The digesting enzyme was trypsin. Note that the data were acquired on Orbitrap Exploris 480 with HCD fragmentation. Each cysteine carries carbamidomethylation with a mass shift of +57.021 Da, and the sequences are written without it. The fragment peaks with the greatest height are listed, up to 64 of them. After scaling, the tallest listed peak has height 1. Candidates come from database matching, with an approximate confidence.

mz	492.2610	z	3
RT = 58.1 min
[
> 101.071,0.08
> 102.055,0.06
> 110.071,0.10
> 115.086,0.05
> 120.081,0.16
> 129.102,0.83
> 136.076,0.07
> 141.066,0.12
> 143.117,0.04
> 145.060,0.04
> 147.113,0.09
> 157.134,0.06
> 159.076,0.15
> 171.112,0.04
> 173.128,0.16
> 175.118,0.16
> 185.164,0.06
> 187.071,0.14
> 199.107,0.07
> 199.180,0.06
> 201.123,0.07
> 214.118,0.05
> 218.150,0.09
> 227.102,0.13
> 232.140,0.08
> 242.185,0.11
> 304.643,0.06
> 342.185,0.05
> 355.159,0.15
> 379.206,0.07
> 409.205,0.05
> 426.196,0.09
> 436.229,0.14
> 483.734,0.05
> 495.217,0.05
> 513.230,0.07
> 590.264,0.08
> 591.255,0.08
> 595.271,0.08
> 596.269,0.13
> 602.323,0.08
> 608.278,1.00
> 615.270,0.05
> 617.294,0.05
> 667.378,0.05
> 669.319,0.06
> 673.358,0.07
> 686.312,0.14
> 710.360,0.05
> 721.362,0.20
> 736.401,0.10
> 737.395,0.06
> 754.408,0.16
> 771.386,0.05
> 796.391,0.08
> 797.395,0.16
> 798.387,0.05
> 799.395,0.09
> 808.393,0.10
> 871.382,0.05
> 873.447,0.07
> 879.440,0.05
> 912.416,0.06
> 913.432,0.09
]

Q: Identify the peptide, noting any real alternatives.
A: LKPEQASLN(+0.98)GGFGR [highly likely, 90%]

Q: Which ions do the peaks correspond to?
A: {"imm Q": 101.071, "imm E": 102.055, "imm F": 120.081, "y(1)": 175.118, "y(2)": 232.140, "b(2)": 242.185, "y(6)++": 304.643, "int. PEQ": 355.159, "y(3)": 379.206, "int. PEQA": 426.196, "y(4)": 436.229, "int. PEQAS": 513.230, "y(6)-NH3": 591.255, "y(6)": 608.278, "y(12)++": 617.294, "b(6)": 667.378, "y(7)": 721.362, "b(7)-H2O": 736.401, "b(7)": 754.408, "y(8)": 808.393}

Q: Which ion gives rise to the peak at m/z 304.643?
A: The m/z 304.643 peak is y(6)++, meaning the last 6 residues (NGGFGR), charge 2+.